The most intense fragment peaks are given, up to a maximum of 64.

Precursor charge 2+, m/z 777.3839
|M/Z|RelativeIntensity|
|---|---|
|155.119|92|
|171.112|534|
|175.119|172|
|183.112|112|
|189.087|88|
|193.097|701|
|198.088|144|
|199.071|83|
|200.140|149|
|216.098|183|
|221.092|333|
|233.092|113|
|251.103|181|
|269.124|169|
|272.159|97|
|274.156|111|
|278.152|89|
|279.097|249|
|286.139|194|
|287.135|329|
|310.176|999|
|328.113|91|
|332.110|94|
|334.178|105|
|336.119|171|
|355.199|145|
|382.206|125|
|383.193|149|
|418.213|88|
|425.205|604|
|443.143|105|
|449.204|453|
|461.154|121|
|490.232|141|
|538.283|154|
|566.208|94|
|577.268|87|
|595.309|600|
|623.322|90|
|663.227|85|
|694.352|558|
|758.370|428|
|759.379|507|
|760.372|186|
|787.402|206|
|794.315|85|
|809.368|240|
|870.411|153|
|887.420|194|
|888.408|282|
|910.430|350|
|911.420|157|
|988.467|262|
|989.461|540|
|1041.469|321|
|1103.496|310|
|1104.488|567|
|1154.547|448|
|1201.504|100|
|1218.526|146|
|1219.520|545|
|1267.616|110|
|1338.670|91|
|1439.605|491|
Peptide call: QSAILMTN(+0.98)ATSPYR, probability 99%
Elemental formula: C66H108N18O23S | Calculated mass: 1552.7555 Da | Mass error: -1.5 ppm | Intensity explained: 27% | Bonds covered: 9 of 13 | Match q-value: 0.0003 | Protein match: Extra-cytoplasmic solute receptor (bug, Q1LDG7) | Residues: 128-141 | Protein's organism: Cupriavidus metallidurans | Observed mass: 1552.753 Da | Residues the ladder does not order: Q1-S2, T10-Y13
Interpreted peaks:
175.12,y(1)+
198.09,b(2)-H2O+
199.07,b(2)-NH3+
216.10,b(2)+
269.12,b(3)-H2O+
272.16,internal SAI
286.14,internal TSP
287.14,b(3)+
382.21,b(4)-H2O+
383.19,b(4)-NH3+
418.21,y(3)-NH3+
449.20,internal TSPY
623.32,y(5)+
694.35,y(6)+
809.37,y(7)+
910.43,y(8)+
1041.47,y(9)+
1154.55,y(10)+
1338.67,y(12)+

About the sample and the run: The sample material stems from Cupriavidus metallidurans CH34. Sample details: medium: Tris-buffered mineral salt medium with sodium gluconate. The peptides result from digestion with trypsin. The fragmentation method was HCD, and the measurements were made on Orbitrap Exploris 480.